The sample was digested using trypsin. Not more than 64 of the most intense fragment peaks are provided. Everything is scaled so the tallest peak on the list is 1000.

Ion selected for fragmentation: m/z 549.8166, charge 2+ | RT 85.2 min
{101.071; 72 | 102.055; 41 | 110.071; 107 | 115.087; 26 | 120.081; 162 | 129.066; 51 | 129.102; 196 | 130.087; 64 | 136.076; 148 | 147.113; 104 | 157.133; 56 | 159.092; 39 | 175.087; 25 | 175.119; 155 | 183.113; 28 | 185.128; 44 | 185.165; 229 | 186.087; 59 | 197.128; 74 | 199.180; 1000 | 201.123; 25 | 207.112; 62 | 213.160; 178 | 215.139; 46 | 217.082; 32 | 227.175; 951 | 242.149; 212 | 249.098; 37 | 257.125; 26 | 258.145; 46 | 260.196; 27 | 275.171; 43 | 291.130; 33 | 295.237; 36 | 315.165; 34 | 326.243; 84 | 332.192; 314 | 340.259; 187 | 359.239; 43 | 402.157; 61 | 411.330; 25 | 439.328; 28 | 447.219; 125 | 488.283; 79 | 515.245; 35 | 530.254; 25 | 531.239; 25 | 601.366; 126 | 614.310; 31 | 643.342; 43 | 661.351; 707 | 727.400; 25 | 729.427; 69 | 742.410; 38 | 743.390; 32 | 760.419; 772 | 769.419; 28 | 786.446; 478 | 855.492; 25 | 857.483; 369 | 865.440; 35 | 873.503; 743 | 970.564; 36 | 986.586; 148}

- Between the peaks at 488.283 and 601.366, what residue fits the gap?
  gap=113.083; residue=leucine or isoleucine (L/I); residue mass=113.084

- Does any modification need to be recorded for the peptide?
  Negative.

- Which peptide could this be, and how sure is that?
  GALAGQLEALR
ID confidence: very strong, 99%
Other contenders: none

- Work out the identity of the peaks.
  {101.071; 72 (a2) | 102.055; 41 (imm(E)) | 110.071; 107 (?) | 115.087; 26 (?) | 120.081; 162 (?) | 129.066; 51 (b2) | 129.102; 196 (?) | 130.087; 64 (?) | 136.076; 148 (?) | 147.113; 104 (?) | 157.133; 56 (?) | 159.092; 39 (?) | 175.087; 25 (?) | 175.119; 155 (y1) | 183.113; 28 (?) | 185.128; 44 (?) | 185.165; 229 (?) | 186.087; 59 (?) | 197.128; 74 (?) | 199.180; 1000 (?) | 201.123; 25 (?) | 207.112; 62 (?) | 213.160; 178 (?) | 215.139; 46 (?) | 217.082; 32 (?) | 227.175; 951 (?) | 242.149; 212 (b3) | 249.098; 37 (?) | 257.125; 26 (?) | 258.145; 46 (?) | 260.196; 27 (?) | 275.171; 43 (?) | 291.130; 33 (?) | 295.237; 36 (?) | 315.165; 34 (?) | 326.243; 84 (?) | 332.192; 314 (?) | 340.259; 187 (?) | 359.239; 43 (y3) | 402.157; 61 (?) | 411.330; 25 (?) | 439.328; 28 (?) | 447.219; 125 (?) | 488.283; 79 (y4) | 515.245; 35 (?) | 530.254; 25 (?) | 531.239; 25 (?) | 601.366; 126 (y5) | 614.310; 31 (?) | 643.342; 43 (?) | 661.351; 707 (?) | 727.400; 25 (?) | 729.427; 69 (y6) | 742.410; 38 (?) | 743.390; 32 (?) | 760.419; 772 (?) | 769.419; 28 (y7-17) | 786.446; 478 (y7) | 855.492; 25 (?) | 857.483; 369 (y8) | 865.440; 35 (?) | 873.503; 743 (?) | 970.564; 36 (y9) | 986.586; 148 (?)}
Looks chimeric with: ILIVITDGQK [z=2] - 147.113 y1; 227.175 b2; 275.171 y2; 332.192 y3; 340.259 b3; 439.328 b4; 447.219 y4; 661.351 y6; 760.419 y7; 873.503 y8; 986.586 y9